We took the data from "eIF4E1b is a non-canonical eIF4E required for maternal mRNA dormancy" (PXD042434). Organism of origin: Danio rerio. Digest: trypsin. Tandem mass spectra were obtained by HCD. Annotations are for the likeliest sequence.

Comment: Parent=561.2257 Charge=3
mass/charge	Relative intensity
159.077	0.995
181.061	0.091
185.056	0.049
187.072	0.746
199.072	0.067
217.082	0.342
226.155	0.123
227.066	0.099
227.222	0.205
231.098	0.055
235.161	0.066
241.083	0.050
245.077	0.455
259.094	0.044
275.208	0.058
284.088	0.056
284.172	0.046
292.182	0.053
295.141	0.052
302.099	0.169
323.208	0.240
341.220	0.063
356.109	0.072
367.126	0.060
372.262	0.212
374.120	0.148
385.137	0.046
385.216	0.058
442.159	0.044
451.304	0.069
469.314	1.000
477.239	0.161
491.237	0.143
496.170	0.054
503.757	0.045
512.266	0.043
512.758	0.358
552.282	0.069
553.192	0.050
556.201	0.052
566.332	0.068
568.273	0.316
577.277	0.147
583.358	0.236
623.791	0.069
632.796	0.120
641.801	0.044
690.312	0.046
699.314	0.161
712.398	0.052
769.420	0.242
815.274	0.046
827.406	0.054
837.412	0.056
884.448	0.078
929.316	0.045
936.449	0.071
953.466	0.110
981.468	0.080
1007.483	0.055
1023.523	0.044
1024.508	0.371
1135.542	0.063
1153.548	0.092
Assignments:
| m/z | ion |
|---|---|
| 275.208 | y2 +KK |
| 372.262 | y3 +P |
| 469.314 | y4 +P |
| 235.161 | y4++ |
| 583.358 | y5 +N |
| 292.182 | y5++ |
| 712.398 | y6 +E |
| 769.420 | y7 +G |
| 385.216 | y7++ |
| 884.448 | y8 +D |
| 187.072 | b2 +GE |
| 302.099 | b3 +D |
| 451.304 | y4-H2O |
| 566.332 | y5-NH3 |
| 953.466 | y9-H3PO4 |
| 477.239 | y9-H3PO4++ |
| 1024.508 | y10-H3PO4 |
| 512.758 | y10-H3PO4++ |
| 1153.548 | y11-H3PO4 |
| 577.277 | y11-H3PO4++ |
| 641.801 | y12-H3PO4++ |
| 699.314 | y13-H3PO4++ |
| 284.088 | b3-H2O |
| 815.274 | b8-H3PO4 |
| 159.077 | a2 |
| 217.082 | internal-ED-CO |
| 226.155 | internal-PK |
| 227.066 | internal-ED-H2O |
| 231.098 | internal-EE-CO |
| 241.083 | internal-EE-H2O |
| 245.077 | internal-ED |
| 259.094 | internal-EE |
| 323.208 | internal-PPK |
| 356.109 | internal-EDE-H2O |
| 374.120 | internal-EDE |
Possible identities: {"GEDEEAS[+79.9663]DGENPPKK": "very strong, 99%"}
Formula: C64H101N18O33P
Monoisotopic mass: 1680.6516 Da
Precursor mass error: +2.2 ppm
Share of listed intensity explained: 77%
Species: Danio rerio
Neutral mass: 1680.655 Da